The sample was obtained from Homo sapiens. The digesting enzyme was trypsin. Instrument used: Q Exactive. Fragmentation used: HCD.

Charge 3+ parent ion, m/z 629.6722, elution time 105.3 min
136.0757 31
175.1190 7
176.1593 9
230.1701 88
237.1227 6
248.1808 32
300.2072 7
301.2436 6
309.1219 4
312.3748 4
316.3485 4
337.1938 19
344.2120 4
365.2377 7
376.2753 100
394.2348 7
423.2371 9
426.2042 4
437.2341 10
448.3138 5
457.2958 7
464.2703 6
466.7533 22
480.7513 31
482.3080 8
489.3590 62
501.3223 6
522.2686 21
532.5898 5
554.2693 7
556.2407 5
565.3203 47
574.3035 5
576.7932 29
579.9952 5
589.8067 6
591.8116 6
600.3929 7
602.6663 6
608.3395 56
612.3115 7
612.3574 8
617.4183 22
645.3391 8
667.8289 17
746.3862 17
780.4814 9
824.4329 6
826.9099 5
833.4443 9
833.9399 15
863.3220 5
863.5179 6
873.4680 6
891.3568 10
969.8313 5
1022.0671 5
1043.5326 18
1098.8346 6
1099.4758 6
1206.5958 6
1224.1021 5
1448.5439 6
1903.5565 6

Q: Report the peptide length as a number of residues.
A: Length: 12 residues.

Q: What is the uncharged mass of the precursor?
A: Neutral mass: 1885.995 Da; formula: (m/z − 1.00728) × 3.

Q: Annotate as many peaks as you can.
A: y1 = 376.28, y2 = 489.36, y3 = 617.42, y4 = 780.48, b4++ = 337.19, b6 = 873.47, b6++ = 437.23, b7++ = 480.75, b8++ = 554.27, y3-NH3 = 600.39, y5-CH4SO = 863.52, b8-CH4SO = 1043.53, b9-CH4SO = 1206.60, parent-CH4SO+++ = 608.34, imm(Y) = 136.08, whole tag = 230.17

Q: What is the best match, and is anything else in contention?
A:
1. [TMT6plex]-SRAEAESM[Oxidation]YQIK[TMT6plex] (prob. 99%)